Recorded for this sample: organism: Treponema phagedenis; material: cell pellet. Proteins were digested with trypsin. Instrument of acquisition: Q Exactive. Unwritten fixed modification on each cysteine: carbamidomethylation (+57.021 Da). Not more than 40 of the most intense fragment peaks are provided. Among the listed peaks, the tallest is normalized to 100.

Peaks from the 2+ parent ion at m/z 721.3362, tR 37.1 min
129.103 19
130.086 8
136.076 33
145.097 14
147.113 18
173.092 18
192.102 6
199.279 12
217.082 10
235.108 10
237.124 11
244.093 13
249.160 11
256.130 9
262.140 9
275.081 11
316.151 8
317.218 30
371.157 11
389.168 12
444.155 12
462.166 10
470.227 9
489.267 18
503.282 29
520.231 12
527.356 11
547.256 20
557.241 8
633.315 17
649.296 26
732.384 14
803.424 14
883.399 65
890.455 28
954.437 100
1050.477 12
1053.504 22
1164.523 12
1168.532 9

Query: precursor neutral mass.
Result 1440.658 Da; calc: (m/z − 1.00728) × 2.

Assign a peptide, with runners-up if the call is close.
* ATTDVAYACNLDK: 0.99

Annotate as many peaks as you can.
129.10 is y1-H2O; 130.09 is y1-NH3; 136.08 is imm Y; 145.10 is a2; 147.11 is y1; 173.09 is b2; 217.08 is internal-TD; 235.11 is internal-AY; 256.13 is b3-H2O; 262.14 is y2; 275.08 is internal-CN; 316.15 is internal-TDV; 371.16 is b4-H2O; 389.17 is b4; 470.23 is b5-H2O; 489.27 is y4; 649.30 is y5; 883.40 is y7; 954.44 is y8; 1053.50 is y9; 1168.53 is y10
Probably mixed in: LYNCSAVICQGR, 2+, precursor 720.84. Ions: 520.23 is y4; 633.32 is y5; 732.38 is y6; 803.42 is y7; 890.46 is y8; 1050.48 is y9; 1164.52 is y10